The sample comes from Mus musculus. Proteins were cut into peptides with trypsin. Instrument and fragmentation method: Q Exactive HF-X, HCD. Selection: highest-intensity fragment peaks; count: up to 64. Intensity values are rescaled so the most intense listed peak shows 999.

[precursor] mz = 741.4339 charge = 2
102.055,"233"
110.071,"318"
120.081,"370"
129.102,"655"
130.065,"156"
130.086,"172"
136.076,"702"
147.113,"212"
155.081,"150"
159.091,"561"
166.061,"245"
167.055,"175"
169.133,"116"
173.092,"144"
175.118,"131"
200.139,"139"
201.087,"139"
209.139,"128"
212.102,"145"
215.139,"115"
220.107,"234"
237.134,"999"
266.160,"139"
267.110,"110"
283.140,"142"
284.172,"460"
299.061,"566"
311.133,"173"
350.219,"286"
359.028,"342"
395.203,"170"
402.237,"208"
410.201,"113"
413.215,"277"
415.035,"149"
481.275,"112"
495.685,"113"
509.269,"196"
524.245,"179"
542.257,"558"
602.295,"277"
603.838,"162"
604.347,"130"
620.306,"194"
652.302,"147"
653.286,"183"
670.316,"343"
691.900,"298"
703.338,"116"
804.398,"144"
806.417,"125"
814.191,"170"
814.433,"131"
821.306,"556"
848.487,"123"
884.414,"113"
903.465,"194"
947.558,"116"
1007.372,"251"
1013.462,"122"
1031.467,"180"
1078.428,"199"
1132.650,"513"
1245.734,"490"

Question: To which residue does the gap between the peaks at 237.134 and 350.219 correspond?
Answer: The residue mass of leucine or isoleucine (L/I) is 113.084, which matches the gap of 113.085.

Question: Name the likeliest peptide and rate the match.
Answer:
#1 VHIGQVIMSIRTK (high)

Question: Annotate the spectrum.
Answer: 147.113 y1+, 1132.650 y10+, 1245.734 y11+, 691.900 y12++, 237.134 b2+, 350.219 b3+, 129.102 y1-H2O+, 130.086 y1-NH3+, 209.139 a2+, 110.071 H immonium

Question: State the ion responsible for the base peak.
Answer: m/z 237.134 is due to b2+, that is, the first 2 residues (VH), charge 1+.

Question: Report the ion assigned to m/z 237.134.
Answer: m/z 237.134, ion b2+, the first 2 residues (VH), charge 1+.

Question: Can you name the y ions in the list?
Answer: y1, y10, y11 and y12.